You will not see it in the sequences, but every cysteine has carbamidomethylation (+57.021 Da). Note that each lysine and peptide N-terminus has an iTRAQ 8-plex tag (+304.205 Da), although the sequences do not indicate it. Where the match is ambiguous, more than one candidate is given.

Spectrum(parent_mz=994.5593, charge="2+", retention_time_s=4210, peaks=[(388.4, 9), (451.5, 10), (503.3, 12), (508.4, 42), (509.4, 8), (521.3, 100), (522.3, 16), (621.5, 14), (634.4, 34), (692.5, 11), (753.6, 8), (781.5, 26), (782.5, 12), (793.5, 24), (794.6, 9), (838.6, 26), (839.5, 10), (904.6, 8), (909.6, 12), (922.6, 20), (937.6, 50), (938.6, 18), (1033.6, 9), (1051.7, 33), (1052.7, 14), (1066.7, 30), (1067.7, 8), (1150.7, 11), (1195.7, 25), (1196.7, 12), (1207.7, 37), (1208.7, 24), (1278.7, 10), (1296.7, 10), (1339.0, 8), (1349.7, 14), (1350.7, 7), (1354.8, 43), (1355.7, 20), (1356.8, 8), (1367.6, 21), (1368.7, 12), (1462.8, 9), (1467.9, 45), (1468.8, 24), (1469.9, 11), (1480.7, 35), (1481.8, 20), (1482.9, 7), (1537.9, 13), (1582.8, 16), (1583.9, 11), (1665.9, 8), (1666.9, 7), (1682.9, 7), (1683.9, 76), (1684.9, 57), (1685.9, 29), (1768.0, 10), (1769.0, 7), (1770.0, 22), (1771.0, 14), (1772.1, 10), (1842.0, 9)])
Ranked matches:
1. TDIFGVEETAIGK (99%)
Modified residues: only the fixed ones; Chemical formula: C75[13C]14H146N20[15N]2O28; Matched intensity: 76%; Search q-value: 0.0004; Protein match: Splicing factor 3A subunit 1 (Sf3a1, D3ZQM0); Position in protein: 472-484
Peak labels:
ion	m/z
y1	451.5
b2-H2O	503.3
y2	508.4
y2 13C	509.4
b2	521.3
b2 13C	522.3
y3	621.5
b3	634.4
y4	692.5
b4	781.5
b4 13C	782.5
y5	793.5
y5 13C	794.6
b5	838.6
b5 13C	839.5
y6-H2O	904.6
a6	909.6
y6	922.6
b6	937.6
b6 13C	938.6
y7-H2O	1033.6
y7	1051.7
y7 13C	1052.7
b7	1066.7
b7 13C	1067.7
y8	1150.7
b8	1195.7
b8 13C	1196.7
y9	1207.7
y9 13C	1208.7
b9-H2O	1278.7
b9	1296.7
b10-H2O	1349.7
y10	1354.8
y10 13C	1355.7
b10	1367.6
b10 13C	1368.7
b11-H2O	1462.8
y11	1467.9
y11 13C	1468.8
b11	1480.7
b11 13C	1481.8
b12	1537.9
y12	1582.8
y12 13C	1583.9

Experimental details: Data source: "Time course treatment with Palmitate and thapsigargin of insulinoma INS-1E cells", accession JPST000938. The origin of the sample is Rattus rattus. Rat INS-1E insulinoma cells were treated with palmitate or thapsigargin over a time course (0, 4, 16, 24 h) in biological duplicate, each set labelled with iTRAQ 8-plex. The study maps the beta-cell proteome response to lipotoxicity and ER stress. Sample details: material: INS-1E insulinoma cells; strain: INS-1E. For digestion, trypsin was used. MS/MS on LTQ Orbitrap Velos, fragmentation by CID. Fragments were measured at unit resolution, so match them within 0.5 m/z.